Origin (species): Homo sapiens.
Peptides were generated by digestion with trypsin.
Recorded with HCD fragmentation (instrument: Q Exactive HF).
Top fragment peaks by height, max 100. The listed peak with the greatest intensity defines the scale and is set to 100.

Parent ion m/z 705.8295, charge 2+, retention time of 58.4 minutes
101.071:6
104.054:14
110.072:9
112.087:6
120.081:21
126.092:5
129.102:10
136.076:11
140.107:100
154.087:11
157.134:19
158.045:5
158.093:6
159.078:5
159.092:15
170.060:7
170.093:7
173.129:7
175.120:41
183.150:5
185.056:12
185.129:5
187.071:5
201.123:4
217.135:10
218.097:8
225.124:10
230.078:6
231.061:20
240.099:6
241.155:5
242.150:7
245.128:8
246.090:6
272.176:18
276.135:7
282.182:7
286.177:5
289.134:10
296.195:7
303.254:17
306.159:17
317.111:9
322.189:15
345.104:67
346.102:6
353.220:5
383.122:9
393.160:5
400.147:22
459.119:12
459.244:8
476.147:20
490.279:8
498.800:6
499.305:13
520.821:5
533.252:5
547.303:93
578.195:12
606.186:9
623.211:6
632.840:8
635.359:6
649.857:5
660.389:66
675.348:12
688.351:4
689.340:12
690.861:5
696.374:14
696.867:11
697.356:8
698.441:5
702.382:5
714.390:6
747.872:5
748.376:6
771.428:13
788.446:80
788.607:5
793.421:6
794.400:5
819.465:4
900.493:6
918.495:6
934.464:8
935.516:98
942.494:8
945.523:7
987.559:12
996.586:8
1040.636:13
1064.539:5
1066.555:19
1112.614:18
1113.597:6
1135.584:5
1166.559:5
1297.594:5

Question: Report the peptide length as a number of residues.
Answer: It has 11 residues.

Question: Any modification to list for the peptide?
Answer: Yes, this peptide carries propionylation on K9.

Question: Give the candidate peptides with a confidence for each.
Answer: DDNMFQIGK[Propionyl]MR [0.90]

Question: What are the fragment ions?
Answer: 935.52 y7, 547.30 y4, 788.45 y6, 345.10 b3, 660.39 y5, 175.12 y1, 120.08 Imm-F, 231.06 b2, 476.15 b4, 1066.56 y8, 306.16 y2, 104.05 Imm-M, 771.43 y6-17, 459.12 b4-17, 289.13 y2-17, 317.11 a3, 606.19 b5-17, 490.28 y3, 218.10 internal NM-28, 242.15 internal QI, 276.14 internal FQ, 230.08 internal DN, 246.09 internal NM, 623.21 b5, 101.07 Imm-Q, 112.09 Imm-R-17, 918.50 y7-17, 158.09 y1-17, 393.16 internal NMF

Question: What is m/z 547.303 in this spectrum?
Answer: What appears at m/z 547.303 is y4, namely the last 4 residues (GKMR), charge 1+.

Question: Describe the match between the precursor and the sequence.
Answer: Expected m/z 705.8289; deviation +0.9 ppm.

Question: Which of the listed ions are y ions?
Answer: y1, y2, y3, y4, y5, y6, y7 and y8.

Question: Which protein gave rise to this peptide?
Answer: Activated RNA polymerase II transcriptional coactivator p15 (SUB1, P53999), residues 60 to 70.